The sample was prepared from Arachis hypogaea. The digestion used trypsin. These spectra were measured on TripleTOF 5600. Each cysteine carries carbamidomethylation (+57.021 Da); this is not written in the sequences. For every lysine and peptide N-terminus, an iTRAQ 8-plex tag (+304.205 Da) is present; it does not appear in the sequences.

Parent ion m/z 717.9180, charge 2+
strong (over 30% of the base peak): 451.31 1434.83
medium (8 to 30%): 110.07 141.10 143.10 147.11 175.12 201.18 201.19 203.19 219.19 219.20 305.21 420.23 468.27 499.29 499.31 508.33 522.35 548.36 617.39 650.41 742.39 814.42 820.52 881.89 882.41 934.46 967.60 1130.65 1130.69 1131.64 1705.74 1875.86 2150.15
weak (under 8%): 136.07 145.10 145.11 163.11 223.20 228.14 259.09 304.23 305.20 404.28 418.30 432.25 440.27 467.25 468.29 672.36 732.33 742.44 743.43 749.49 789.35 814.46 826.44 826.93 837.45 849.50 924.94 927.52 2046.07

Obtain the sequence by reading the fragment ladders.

The precursor appears at m/z 717.9180 with charge 2+; its neutral mass is 1433.821 Da.

From a start of water plus a proton (19.018), the y ions read from the C-terminal end:
y1 451.31: +432.29 = K(+304.21)
y2 508.33: +57.02 = G
y 820.52: +312.19 = tentatively R + R
y 967.60: +147.08 = F
MH+ exceeds the last y ion by 467.23, corresponding to Y with the terminal +304.21

The b ions, taken from the N-terminus, build up from a proton (1.007):
b1 468.27: +467.26 = Y with the terminal +304.21
b3 672.36: +204.09 = possibly F + G
b5 814.42: +142.06 = tentatively A + A
b6 927.52: +113.10 = L/I
Taking water and the last b ion from MH+ leaves 489.30 = residues not identified by this step

b 672.36 plus y 820.52 differs from the neutral mass plus two protons by 57.04 = G

What the steps support is YFG[gap 142.06]LGK; they leave the rest open. L is written for L/I.

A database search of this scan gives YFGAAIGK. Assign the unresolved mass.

The gap of 142.06 is AA, calculated 142.074.
Total: 1433.849 Da calculated, 1433.821 Da from the precursor.

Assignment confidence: confident, 99%
Marked peaks: 136.07 [immonium Y], 305.21 [intact tag], 451.31 [y1], 468.27 [b1], 508.33 [y2], 672.36 [b3], 814.42 [b5], 820.52 [y6], 927.52 [b6], 967.60 [y7]